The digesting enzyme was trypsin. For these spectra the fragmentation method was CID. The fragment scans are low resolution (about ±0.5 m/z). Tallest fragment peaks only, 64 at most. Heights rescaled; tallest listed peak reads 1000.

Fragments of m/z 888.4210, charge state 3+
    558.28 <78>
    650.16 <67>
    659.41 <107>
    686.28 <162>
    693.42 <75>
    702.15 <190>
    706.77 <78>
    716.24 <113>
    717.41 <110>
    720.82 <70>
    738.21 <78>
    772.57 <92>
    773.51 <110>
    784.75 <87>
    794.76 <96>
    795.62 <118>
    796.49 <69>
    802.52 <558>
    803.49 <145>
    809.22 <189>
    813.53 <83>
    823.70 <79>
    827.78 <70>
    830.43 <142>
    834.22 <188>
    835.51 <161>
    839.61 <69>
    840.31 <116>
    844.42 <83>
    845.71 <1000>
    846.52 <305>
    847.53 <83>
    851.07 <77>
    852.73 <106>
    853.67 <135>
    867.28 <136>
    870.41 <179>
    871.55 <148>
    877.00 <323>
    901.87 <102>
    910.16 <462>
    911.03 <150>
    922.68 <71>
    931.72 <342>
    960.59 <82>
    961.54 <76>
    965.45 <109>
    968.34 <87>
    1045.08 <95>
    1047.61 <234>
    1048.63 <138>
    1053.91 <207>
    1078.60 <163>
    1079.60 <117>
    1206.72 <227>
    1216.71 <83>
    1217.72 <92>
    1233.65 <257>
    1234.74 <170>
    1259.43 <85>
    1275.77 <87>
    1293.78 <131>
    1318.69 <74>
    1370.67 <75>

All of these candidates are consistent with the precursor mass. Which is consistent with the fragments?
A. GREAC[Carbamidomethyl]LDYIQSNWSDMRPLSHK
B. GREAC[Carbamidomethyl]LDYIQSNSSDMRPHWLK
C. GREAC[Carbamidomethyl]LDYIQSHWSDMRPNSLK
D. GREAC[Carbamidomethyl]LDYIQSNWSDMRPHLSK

Select C (GREAC[Carbamidomethyl]LDYIQSHWSDMRPNSLK). b and y ion matches: 10 for A, 10 for B, 20 for C and 10 for D.

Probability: 0.99
Identified fragments: 558.28 y5, 686.28 y11(2+), 716.24 b12(2+), 802.52 b7, 803.49 b7+i, 809.22 b13(2+), 845.71 y7, 846.52 y7+i, 852.73 b14(2+), 910.16 b15(2+), 922.68 y15-H2O(2+), 931.72 y15(2+), 960.59 y8, 965.45 b8, 1047.61 y9, 1048.63 y9+i, 1053.91 b17(2+), 1078.60 b9, 1079.60 b9+i, 1206.72 b10, 1216.71 y10-NH3 or y20-H2O(2+), 1233.65 y10, 1234.74 y10+i, 1259.43 b21(2+), 1293.78 b11, 1370.67 y11